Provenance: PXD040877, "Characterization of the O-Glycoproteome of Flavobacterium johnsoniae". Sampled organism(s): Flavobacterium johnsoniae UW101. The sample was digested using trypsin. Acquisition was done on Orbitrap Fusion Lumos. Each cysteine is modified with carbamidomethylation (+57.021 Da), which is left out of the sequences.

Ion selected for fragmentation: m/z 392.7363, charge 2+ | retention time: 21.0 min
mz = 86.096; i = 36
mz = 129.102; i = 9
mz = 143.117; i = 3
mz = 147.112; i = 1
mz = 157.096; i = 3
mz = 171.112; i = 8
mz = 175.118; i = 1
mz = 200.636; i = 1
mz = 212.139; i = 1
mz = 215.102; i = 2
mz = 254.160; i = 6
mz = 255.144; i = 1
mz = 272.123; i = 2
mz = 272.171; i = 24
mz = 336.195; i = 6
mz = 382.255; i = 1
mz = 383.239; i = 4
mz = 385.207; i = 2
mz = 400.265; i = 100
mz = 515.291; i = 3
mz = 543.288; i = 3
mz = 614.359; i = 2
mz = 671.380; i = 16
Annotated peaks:
y1 147.112
y3 400.265
y4 515.291
y5 614.359
y6 671.380
y6++ 336.195
b2 171.112
b4 385.207
y1-H2O 129.102
y3-H2O 382.255
y3-NH3 383.239
a2 143.117
GV internal 157.096
VD internal 215.102
PR internal 254.160
GVD internal 272.123
immonium L/I 86.096
Call: LGVDPRK
Match confidence: high, 99%
Modified residues: none; Elemental formula: C34H61N11O10; Calculated monoisotopic mass: 783.4603 Da; Intensity explained: 87%; Cleavages seen: 5 of 6; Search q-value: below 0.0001; Stretches of unproven order: P5-R6